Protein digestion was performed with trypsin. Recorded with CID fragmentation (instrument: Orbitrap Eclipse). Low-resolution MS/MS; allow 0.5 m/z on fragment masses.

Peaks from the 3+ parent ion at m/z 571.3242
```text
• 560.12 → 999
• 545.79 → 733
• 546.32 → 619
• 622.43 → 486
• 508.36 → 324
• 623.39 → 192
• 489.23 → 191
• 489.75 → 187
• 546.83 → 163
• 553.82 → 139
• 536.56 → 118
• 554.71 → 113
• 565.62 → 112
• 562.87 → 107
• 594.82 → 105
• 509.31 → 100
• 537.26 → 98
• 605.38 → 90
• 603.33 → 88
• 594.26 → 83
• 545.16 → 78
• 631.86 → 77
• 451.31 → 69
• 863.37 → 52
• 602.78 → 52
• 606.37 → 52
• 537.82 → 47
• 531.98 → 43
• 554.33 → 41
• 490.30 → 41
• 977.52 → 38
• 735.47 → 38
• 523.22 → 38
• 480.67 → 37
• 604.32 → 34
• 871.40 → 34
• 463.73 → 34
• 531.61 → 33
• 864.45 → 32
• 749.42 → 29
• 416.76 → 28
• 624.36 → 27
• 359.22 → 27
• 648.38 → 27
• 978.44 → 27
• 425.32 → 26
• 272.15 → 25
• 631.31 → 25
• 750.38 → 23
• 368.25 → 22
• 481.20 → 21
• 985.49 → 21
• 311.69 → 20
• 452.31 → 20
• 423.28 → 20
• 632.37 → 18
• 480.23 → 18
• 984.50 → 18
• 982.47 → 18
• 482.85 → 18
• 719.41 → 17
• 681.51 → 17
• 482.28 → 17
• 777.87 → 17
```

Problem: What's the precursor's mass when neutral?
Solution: Neutral mass: 1710.951 Da; formula: (m/z − 1.00728) × 3.

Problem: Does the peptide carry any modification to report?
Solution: Yes, the following: a TMTpro tag on the N-terminus and a TMTpro tag on K11.

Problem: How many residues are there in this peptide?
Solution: 11 residues.

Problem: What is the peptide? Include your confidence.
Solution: (tmtpro)-TAGNTNNLNGK(tmtpro)
How sure: 99%

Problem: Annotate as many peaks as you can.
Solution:
425.32	y5++
451.31	y1
452.31	y1 isotope
489.23	b7++
508.36	y2
509.31	y2 isotope
537.26	b8-H2O++ or b8-NH3++
545.79	b8++
565.62	p-H2O+++
602.78	b9++
605.38	y3-NH3
622.43	y3
623.39	y3 isotope
648.38	b4
735.47	y4
749.42	b5
863.37	b6
864.45	b6 isotope
977.52	b7
978.44	b7 isotope

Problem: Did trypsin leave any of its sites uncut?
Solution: None present.

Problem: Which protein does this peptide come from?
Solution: ThuA domain-containing protein (J4032_14325, A0ABY3WPY3), residues 517 to 527; number of other genes with the same peptide: 1.